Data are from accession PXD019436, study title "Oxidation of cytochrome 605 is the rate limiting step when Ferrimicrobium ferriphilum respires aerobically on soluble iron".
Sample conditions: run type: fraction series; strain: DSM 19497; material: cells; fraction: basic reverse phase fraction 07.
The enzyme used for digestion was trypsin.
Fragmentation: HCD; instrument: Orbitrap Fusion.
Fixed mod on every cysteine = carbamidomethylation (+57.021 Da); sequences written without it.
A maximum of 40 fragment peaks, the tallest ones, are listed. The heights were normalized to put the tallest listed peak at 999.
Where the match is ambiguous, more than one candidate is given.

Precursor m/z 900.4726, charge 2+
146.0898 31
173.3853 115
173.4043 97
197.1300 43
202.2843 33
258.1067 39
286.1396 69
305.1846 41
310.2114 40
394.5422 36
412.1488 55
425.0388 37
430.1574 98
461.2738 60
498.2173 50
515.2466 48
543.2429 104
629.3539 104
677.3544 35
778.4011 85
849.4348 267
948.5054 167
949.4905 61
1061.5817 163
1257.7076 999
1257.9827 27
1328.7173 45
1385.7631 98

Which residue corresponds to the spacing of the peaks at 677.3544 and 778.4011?
The observed gap, 101.0467, agrees with the residue mass of threonine (T), 101.0477.

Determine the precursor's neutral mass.
Computed: 1798.931 Da. Method: (m/z − 1.00728) × 2.

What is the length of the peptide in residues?
Its length is 19 residues.

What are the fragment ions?
int(PV) (197.1300) | b3 (286.1396) | y3 (305.1846) | int(PVL) (310.2114) | y5 (461.2738) | a6 (515.2466) | b6 (543.2429) | y13++ (629.3539) | y7 (677.3544) | y8 (778.4011) | y9 (849.4348) | y10 (948.5054) | y11 (1061.5817) | y13 (1257.7076) | y14 (1328.7173) | y15 (1385.7631)

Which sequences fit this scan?
  LGDEGAPVLVATTDGVGTK (0.99)

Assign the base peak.
Ion y13 is the peak at m/z 1257.7076: the last 13 residues (PVLVATTDGVGTK), charge 1+.